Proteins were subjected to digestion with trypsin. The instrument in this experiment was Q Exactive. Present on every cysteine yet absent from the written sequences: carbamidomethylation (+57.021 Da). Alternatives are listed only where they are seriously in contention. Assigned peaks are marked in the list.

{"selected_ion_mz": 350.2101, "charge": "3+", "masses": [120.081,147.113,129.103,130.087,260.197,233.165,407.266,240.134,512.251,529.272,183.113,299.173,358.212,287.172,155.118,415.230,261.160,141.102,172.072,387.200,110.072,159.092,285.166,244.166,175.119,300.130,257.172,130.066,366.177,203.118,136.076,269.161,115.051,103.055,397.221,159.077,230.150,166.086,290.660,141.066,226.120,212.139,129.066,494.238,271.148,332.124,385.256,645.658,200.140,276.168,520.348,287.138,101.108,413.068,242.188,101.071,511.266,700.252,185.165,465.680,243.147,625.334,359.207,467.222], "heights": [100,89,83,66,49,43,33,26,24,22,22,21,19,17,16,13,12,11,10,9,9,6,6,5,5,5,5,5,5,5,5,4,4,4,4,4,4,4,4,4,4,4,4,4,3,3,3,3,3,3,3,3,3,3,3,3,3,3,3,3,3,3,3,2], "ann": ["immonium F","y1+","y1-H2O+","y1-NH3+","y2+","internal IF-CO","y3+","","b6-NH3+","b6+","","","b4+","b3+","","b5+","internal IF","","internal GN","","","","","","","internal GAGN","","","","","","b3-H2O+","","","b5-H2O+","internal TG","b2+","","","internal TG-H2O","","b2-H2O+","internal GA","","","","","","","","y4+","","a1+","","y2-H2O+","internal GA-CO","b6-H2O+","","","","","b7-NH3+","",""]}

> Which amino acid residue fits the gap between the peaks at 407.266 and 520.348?
Gap 113.082: leucine or isoleucine (L/I), residue mass 113.084.

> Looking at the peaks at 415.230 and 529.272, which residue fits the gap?
The difference is 114.042, which corresponds to asparagine (N), residue mass 114.043.

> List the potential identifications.
KTGAGNIFIK (99%)